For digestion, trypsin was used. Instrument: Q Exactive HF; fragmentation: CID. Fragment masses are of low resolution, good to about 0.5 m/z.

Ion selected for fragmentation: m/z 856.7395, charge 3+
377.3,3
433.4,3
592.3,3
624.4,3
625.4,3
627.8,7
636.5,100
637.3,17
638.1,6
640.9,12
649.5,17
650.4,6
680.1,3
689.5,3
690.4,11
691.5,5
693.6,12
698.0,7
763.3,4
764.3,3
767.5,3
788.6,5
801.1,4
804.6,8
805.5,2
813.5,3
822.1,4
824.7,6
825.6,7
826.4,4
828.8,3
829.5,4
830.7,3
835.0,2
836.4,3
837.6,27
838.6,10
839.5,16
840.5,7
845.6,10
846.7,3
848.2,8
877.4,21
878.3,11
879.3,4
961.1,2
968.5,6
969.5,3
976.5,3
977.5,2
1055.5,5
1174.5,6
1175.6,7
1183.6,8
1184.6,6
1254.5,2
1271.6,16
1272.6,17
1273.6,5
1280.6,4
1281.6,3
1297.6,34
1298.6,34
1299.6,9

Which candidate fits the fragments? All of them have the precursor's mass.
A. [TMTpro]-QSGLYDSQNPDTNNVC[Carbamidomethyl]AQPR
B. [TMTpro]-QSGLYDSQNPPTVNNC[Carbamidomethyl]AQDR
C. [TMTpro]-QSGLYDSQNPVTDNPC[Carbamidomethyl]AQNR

Best fit: B

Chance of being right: 0.99
Assigned peaks: 636.5: y11++ | 1297.6: b9+ | 1298.6: b9+ 13C | 837.6: b13-H2O++ | 877.4: y7+ | 649.5: b9++ | 1271.6: y11+ | 693.6: y12++ | 878.3: y7+ 13C | 690.4: b4+ | 1183.6: b8+ | 698.0: b10++ | 1174.5: y10+ | 1184.6: b8+ 13C | 968.5: b6+ | 1055.5: b7+ | 691.5: b4+ 13C | 763.3: y6+ | 1280.6: b9-NH3+ | 801.1: y14++ | 976.5: y8+ | 433.4: b1+ | 1281.6: b9-NH3+ 13C | 969.5: b6+ 13C | 764.3: y6+ 13C | 1254.5: y11-NH3+ | 977.5: y8+ 13C